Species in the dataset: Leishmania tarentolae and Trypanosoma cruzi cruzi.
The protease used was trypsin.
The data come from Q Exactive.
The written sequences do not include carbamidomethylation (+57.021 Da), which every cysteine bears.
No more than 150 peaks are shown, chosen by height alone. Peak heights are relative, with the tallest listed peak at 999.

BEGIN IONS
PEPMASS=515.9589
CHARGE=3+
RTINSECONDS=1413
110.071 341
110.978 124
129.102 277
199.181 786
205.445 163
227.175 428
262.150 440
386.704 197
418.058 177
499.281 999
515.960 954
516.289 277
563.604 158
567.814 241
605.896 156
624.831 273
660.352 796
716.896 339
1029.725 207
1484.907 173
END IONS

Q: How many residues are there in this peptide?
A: Its length is 13 residues.

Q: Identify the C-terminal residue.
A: R = arginine.

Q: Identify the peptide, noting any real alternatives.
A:
#1 ILANHPKPQRESR, probability 85%
#2 LLANHPKPQRESR, probability 10%
I/L variants: identical fragment masses.

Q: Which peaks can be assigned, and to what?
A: [(499.281, "y8 2+"), (515.960, "precursor 3+"), (660.352, "y11 2+"), (199.181, "a2"), (262.150, "y2"), (227.175, "b2"), (110.071, "imm. H"), (716.896, "y12 2+"), (624.831, "y10 2+"), (567.814, "y9 2+"), (386.704, "y6 2+")]

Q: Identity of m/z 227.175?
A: The peak at m/z 227.175 is assigned to b2, which represents the first 2 residues (IL), charge 1+.

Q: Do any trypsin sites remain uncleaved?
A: Yes: after R10 (1 in all).

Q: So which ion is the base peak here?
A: m/z 499.281: y8 2+, the last 8 residues (PKPQRESR), charge 2+.

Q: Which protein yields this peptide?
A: Uncharacterized protein (LtaPh_2807600, A0A640KKH6, Leishmania tarentolae), residues 94 to 106; it is shared, with other genes numbering 2.